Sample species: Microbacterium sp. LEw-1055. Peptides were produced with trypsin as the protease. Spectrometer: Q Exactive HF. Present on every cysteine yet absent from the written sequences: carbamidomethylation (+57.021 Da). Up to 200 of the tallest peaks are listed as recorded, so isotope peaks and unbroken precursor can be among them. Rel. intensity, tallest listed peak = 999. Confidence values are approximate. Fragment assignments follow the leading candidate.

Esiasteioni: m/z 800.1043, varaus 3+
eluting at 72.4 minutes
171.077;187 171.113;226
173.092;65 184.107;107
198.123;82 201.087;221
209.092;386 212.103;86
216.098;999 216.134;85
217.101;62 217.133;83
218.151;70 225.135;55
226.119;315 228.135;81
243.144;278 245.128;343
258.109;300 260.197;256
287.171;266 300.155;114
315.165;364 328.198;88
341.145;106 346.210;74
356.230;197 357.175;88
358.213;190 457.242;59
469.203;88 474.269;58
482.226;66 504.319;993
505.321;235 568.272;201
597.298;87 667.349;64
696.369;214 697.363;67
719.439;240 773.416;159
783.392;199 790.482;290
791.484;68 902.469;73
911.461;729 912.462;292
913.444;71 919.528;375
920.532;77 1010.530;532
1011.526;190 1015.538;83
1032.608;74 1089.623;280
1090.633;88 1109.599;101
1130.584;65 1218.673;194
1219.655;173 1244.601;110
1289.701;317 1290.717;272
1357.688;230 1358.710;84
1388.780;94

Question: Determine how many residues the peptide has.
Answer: A total of 23 residues.

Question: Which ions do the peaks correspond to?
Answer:
internal AV: 171.113
internal AE-CO: 173.092
internal PN-CO: 184.107
internal SK-H2O: 198.123
internal AE: 201.087
internal PN: 212.103
b3: 216.098
internal SK: 216.134
b3 isotope: 217.101
internal PF-CO: 217.133
internal QV: 228.135
internal PF: 245.128
internal EQ: 258.109
y2: 260.197
a4: 287.171
internal VAE: 300.155
b4: 315.165
internal PNE: 341.145
internal GAVK: 356.230
internal EQV: 357.175
internal PFI: 358.213
internal PNEQ: 469.203
y4: 504.319
y4 isotope: 505.321
internal PNEQV: 568.272
y6: 719.439
b8: 783.392
y7: 790.482
y7 isotope: 791.484
b9: 911.461
b9 isotope: 912.462
y8: 919.528
y8 isotope: 920.532
b10: 1010.530
b10 isotope: 1011.526
y9: 1032.608
y10: 1089.623
y10 isotope: 1090.633
b11: 1109.599
y11: 1218.673
y12: 1289.701
y13: 1388.780

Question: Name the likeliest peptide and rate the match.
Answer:
1. SGAVKPNEQVVAEGLEASKPFIK, probability 99%

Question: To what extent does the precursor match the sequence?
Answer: The mass error is +0.3 ppm, as the calculated m/z is 800.1041.

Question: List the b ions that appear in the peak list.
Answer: b3, b4, b8, b9, b10 and b11.